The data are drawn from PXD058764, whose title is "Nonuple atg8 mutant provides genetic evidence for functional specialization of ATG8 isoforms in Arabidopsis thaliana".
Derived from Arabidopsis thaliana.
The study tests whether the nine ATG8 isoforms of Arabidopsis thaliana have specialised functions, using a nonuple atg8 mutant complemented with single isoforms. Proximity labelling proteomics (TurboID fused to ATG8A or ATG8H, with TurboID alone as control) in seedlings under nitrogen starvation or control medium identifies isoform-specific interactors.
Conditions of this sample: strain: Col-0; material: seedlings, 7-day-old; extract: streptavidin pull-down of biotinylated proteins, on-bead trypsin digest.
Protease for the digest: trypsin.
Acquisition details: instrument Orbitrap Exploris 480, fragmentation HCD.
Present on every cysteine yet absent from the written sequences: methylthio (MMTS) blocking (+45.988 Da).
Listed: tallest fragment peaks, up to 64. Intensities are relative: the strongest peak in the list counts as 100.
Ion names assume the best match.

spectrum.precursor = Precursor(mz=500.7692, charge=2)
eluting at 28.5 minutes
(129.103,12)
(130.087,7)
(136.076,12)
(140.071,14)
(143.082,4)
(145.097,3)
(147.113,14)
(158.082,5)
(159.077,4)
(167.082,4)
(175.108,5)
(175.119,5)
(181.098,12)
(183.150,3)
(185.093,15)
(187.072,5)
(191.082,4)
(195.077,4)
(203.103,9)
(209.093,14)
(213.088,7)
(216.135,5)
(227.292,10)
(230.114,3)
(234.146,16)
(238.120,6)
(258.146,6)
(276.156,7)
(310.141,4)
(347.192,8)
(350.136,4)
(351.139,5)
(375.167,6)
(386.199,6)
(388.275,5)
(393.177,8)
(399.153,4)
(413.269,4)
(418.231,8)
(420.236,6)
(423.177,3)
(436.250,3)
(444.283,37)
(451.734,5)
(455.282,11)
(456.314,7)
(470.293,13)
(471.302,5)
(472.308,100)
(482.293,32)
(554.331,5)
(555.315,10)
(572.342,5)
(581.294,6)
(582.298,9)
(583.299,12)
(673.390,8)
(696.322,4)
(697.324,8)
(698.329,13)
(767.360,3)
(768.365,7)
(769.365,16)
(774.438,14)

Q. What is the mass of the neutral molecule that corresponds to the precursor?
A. 999.524 Da; that is (m/z − 1.00728) times 2.

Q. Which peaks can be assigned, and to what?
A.
m/z 147.113: y1 +K
m/z 234.146: y2 +S
m/z 444.283: y4 +PI
m/z 572.342: y5 +Q
m/z 673.390: y6 +T
m/z 774.438: y7 +T
m/z 436.250: y8++ +P
m/z 129.103: y1-H2O
m/z 130.087: y1-NH3
m/z 216.135: y2-H2O
m/z 554.331: y5-H2O
m/z 555.315: y5-NH3
m/z 209.093: b2-H2O
m/z 310.141: b3-H2O

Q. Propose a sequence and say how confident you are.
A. EPTTQPISK, probability 0.99

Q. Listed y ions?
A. y1, y2, y4, y5, y6, y7 and y8.

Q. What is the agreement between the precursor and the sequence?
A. The error is +0.2 ppm, given a calculated m/z of 500.7691.